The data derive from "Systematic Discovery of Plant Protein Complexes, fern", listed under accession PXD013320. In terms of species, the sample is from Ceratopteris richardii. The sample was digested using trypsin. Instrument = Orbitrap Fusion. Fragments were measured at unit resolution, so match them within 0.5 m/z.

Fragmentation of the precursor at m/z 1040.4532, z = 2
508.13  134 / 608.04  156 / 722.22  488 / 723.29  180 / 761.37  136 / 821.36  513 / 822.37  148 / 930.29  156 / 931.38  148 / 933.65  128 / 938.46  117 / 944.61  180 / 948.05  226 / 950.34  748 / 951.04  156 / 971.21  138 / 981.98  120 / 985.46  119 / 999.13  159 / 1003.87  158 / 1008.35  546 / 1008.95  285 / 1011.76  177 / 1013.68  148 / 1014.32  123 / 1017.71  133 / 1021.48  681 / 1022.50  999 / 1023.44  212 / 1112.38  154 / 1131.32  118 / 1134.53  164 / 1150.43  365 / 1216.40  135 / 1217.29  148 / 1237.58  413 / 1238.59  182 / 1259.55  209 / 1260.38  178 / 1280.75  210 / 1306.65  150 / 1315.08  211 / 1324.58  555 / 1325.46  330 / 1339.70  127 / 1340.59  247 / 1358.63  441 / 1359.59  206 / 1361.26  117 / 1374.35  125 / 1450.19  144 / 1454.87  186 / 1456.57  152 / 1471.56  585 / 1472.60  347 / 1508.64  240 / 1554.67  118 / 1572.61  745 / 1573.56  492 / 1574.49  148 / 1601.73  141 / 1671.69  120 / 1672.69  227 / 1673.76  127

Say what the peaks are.
722.22: y6, 821.36: y7 +V, 950.34: y8 +E, 1021.48: y9 +A, 1150.43: y10 +E, 1237.58: y11 +S, 1324.58: y12 +S, 1471.56: y13 +M[+15.9949], 1572.61: y14 +T, 1671.69: y15 +V, 938.46: y17++ +GF, 508.13: b5, 930.29: b9, 1259.55: b12 +EAE, 1358.63: b13 +V, 1601.73: b15 +NE, 1672.69: b16 +A, 1112.38: b11-H2O, 1340.59: b13-H2O, 723.29: y6 isotope, 822.37: y7 isotope, 1238.59: y11 isotope, 1260.38: b12 isotope, 1325.46: y12 isotope, 1359.59: b13 isotope, 1573.56: y14 isotope, 1673.76: b16 isotope

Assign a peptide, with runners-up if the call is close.
GFGFVTM[+15.9949]SSEAEVNEAM[+15.9949]NK
Confidence in the match: secure

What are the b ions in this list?
b5, b9, b12, b13, b15 and b16.

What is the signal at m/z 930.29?
The peak at m/z 930.29 comes from b9, that is, the first 9 residues (GFGFVTMSS), charge 1+.

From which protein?
RRM domain-containing protein (KP509_20G084200, A0A8T2SJ09), residues 239 to 257.

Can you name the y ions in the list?
y6, y7, y8, y9, y10, y11, y12, y13, y14, y15 and y17.